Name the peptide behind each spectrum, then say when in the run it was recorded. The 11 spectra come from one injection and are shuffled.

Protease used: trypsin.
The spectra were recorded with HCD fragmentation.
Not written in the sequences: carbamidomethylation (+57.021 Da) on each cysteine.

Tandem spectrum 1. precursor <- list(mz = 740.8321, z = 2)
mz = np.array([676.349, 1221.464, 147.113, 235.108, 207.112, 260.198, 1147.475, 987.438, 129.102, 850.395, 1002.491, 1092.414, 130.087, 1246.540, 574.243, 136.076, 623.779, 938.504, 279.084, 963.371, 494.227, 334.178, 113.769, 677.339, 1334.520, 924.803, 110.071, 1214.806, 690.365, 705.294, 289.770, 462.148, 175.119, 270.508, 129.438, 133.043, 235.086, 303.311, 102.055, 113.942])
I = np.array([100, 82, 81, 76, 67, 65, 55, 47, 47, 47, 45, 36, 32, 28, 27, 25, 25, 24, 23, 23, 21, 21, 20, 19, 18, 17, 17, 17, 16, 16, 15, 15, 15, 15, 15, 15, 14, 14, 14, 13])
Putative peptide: AYVCHCTAEEIK [99%]
Peak identities: 1221.464 b(10); 147.113 y(1); 235.108 b(2); 207.112 a(2); 260.198 y(2); 1147.475 y(9); 987.438 y(8); 129.102 y(1)-H2O; 850.395 y(7); 1092.414 b(9); 130.087 y(1)-NH3; 1246.540 y(10); 574.243 y(9) 2+; 136.076 Y immonium; 623.779 y(10) 2+; 963.371 b(8); 494.227 y(8) 2+; 334.178 b(3); 110.071 H immonium; 690.365 y(6); 133.043 C(cam) immonium; 102.055 E immonium
RT (min): 40.3

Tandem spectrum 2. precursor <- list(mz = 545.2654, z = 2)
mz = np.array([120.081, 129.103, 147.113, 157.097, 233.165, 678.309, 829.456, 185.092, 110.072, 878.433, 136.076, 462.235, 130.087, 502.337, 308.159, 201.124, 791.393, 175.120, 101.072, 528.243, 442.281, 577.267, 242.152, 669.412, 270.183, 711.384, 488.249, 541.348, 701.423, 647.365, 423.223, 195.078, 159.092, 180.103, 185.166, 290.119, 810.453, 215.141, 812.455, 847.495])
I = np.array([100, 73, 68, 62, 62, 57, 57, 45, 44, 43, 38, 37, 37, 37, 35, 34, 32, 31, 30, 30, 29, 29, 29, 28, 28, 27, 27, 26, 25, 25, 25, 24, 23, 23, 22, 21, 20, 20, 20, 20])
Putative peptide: NPSLTDWEK [99%]
Peak identities: 129.103 y(1)-H2O; 147.113 y(1); 678.309 y(5); 878.433 y(7); 462.235 y(3); 130.087 y(1)-NH3; 791.393 y(6); 577.267 y(4); 488.249 y(8) 2+; 195.078 b(2)-NH3; 159.092 W immonium
RT (min): 70.8

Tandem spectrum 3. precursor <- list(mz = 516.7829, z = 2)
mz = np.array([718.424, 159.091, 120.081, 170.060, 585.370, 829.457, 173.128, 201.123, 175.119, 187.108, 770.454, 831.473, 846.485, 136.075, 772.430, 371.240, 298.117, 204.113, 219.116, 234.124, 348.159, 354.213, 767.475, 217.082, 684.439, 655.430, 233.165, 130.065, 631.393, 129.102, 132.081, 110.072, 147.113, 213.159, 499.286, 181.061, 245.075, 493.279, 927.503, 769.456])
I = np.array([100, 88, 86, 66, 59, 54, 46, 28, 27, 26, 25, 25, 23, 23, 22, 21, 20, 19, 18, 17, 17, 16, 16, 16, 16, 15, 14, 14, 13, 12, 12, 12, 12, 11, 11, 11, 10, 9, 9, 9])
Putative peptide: WQSLFPVR [99%]
Peak identities: 718.424 y(6); 159.091 W immonium; 120.081 F immonium; 829.457 y(7)-NH3; 173.128 int(SL-CO); 201.123 int(SL); 175.119 y(1); 846.485 y(7); 371.240 y(3); 298.117 b(2)-NH3; 354.213 y(3)-NH3; 631.393 y(5)
RT (min): 94.4

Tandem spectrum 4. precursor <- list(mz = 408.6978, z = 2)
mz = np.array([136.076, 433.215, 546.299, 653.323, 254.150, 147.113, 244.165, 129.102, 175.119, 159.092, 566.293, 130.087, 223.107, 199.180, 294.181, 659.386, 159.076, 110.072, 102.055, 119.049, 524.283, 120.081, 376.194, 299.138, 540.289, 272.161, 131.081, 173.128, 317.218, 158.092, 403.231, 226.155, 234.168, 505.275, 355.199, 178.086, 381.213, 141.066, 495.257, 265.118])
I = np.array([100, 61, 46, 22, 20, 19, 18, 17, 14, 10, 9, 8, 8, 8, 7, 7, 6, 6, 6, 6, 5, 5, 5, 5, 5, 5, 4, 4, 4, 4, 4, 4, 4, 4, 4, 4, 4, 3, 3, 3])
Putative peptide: YSANSFK [99%]
Peak identities: 136.076 Y immonium; 653.323 y(6); 147.113 y(1); 129.102 y(1)-H2O; 566.293 y(5); 130.087 y(1)-NH3; 223.107 a(2); 294.181 y(2); 120.081 F immonium; 381.213 y(3); 495.257 y(4)
RT (min): 37.2

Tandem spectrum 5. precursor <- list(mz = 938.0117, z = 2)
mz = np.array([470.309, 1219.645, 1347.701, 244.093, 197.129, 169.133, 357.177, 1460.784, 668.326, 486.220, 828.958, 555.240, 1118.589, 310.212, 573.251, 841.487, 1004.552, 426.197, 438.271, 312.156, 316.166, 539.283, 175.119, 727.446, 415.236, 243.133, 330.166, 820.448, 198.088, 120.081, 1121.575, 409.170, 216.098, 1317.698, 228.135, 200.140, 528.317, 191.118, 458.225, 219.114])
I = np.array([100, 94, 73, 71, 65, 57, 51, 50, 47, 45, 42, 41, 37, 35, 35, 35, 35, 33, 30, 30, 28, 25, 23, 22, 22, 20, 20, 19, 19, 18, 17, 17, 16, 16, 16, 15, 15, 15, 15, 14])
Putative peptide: AFPVLQTNYNGSIPVVR [99%]
Peak identities: 470.309 y(4); 1219.645 y(11); 1347.701 y(12); 197.129 int(PV); 169.133 int(PV-CO); 1460.784 y(13); 828.958 y(15) 2+; 1118.589 y(10); 310.212 int(PVL); 841.487 y(8); 1004.552 y(9); 438.271 int(PVLQ); 316.166 b(3); 175.119 y(1); 727.446 y(7); 415.236 b(4); 820.448 y(15)-NH3 2+; 198.088 int(TN-H2O); 120.081 F immonium; 216.098 int(TN); 528.317 b(5); 191.118 a(2); 219.114 b(2)
RT (min): 106.9

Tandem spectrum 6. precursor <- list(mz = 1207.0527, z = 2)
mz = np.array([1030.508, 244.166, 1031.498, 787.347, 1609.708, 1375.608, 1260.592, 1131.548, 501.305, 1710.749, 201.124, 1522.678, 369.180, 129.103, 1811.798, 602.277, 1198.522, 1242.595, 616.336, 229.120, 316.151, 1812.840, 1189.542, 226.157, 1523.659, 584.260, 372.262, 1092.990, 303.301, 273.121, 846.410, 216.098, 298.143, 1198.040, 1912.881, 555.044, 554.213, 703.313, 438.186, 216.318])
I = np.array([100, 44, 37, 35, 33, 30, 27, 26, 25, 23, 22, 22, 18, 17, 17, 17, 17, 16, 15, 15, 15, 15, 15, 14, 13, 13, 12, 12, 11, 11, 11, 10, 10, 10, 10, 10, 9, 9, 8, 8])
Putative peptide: DISANTTTSFDETPSTEDEKPK [99%]
Peak identities: 1030.508 y(9); 244.166 y(2); 787.347 b(8)-NH3; 1609.708 y(14); 1375.608 y(12); 1260.592 y(11); 1131.548 y(10); 501.305 y(4); 1710.749 y(15); 201.124 a(2); 1522.678 y(13); 369.180 b(4)-H2O; 129.103 y(1)-H2O; 1811.798 y(16); 602.277 b(6); 1198.522 parent-NH3 2+; 1242.595 y(11)-H2O; 616.336 y(5); 229.120 b(2); 316.151 b(3); 226.157 y(2)-H2O; 584.260 b(6)-H2O; 372.262 y(3); 1092.990 y(20) 2+; 273.121 int(SAN); 846.410 y(7); 216.098 int(NT); 298.143 b(3)-H2O; 1198.040 parent-H2O 2+; 1912.881 y(17); 703.313 b(7)
RT (min): 66.1

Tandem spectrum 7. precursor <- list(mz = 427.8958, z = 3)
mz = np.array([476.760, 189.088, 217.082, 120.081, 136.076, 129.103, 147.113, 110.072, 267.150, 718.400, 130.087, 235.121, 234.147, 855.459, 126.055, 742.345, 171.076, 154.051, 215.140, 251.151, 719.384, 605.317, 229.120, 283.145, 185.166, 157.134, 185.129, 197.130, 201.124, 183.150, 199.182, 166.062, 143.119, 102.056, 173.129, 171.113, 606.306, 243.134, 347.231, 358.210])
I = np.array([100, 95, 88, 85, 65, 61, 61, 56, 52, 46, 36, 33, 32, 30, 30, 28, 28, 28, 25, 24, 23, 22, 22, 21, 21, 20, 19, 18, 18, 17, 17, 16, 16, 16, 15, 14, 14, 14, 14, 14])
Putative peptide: SELPHLEELSK [99%]
Peak identities: 476.760 y(8) 2+; 189.088 a(2); 217.082 b(2); 129.103 y(1)-H2O; 147.113 y(1); 110.072 H immonium; 718.400 y(6); 130.087 y(1)-NH3; 235.121 int(PH); 234.147 y(2); 855.459 y(7); 215.140 int(EL-CO); 251.151 int(HL); 605.317 y(5); 201.124 int(LS); 102.056 E immonium; 173.129 int(LS-CO); 243.134 int(EL); 347.231 y(3)
RT (min): 67.7

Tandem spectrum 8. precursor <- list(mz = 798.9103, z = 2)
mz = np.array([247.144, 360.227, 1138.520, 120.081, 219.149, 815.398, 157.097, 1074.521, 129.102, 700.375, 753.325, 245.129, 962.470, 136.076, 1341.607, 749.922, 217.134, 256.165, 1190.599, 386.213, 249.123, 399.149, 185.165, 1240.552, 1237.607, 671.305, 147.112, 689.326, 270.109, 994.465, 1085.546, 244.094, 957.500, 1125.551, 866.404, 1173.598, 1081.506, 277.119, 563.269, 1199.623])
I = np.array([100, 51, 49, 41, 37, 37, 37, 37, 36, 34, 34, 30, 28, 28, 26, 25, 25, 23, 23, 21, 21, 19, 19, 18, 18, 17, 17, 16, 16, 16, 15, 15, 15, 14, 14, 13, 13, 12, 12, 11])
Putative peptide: VFLVGSGAIGCEM[+15.9949]LK [99%]
Peak identities: 247.144 b(2); 360.227 b(3); 1138.520 y(11); 120.081 F immonium; 219.149 a(2); 1074.521 y(11)-CH4SO; 129.102 y(1)-H2O; 753.325 y(6); 147.112 y(1); 689.326 y(6)-CH4SO; 994.465 y(9); 866.404 y(7); 1173.598 y(12)-CH4SO; 1081.506 y(10)
RT (min): 99.2

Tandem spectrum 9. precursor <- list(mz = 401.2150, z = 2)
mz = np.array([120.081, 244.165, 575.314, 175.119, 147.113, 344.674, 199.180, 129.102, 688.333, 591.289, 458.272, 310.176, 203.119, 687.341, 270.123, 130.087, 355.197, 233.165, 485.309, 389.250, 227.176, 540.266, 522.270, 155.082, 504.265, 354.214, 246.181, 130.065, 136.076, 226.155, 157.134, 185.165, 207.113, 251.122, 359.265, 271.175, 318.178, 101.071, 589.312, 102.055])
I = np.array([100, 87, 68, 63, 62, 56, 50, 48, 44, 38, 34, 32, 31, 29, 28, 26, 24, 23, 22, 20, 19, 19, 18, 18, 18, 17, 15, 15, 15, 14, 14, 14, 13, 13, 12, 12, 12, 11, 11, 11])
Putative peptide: LPSWGNK [99%]
Peak identities: 147.113 y(1); 344.674 y(6) 2+; 129.102 y(1)-H2O; 688.333 y(6); 591.289 y(5); 130.087 y(1)-NH3; 318.178 y(3)
RT (min): 54.1

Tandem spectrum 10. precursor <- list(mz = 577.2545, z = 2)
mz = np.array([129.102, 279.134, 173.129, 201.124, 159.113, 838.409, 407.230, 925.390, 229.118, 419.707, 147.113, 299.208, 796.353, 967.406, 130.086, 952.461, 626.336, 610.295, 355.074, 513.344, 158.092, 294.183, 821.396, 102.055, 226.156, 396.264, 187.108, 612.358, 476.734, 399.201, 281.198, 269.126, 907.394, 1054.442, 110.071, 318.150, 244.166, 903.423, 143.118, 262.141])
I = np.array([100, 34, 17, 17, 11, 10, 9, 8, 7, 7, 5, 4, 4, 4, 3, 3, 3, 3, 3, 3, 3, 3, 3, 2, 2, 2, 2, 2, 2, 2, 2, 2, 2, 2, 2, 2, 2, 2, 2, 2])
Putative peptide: VEEGESNDFK [99%]
Peak identities: 129.102 y(1)-H2O; 201.124 a(2); 925.390 y(8); 229.118 b(2); 147.113 y(1); 796.353 y(7); 130.086 y(1)-NH3; 294.183 y(2); 102.055 E immonium; 907.394 y(8)-H2O; 1054.442 y(9)
RT (min): 36.3

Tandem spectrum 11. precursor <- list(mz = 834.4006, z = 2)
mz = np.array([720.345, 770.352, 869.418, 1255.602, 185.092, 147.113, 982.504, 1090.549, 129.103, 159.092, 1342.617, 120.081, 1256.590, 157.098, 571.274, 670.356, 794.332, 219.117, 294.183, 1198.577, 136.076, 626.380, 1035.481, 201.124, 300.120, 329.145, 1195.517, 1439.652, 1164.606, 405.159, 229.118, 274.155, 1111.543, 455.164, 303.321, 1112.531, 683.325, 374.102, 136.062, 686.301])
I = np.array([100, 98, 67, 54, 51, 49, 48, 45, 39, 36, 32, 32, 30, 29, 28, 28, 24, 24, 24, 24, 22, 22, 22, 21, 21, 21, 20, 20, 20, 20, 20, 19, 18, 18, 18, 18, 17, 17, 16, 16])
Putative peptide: LDPSGSELVSNSGMFK [99%]
Peak identities: 720.345 y(14) 2+; 770.352 y(7); 869.418 y(8); 1255.602 y(12); 185.092 int(PS); 147.113 y(1); 982.504 y(9); 129.103 y(1)-H2O; 1342.617 y(13); 120.081 F immonium; 157.098 int(PS-CO); 571.274 int(PSGSEL); 294.183 y(2); 1198.577 y(11); 201.124 a(2); 300.120 int(DPS); 329.145 int(PSGS); 229.118 b(2); 1111.543 y(10); 683.325 y(6); 686.301 b(7)
RT (min): 92.7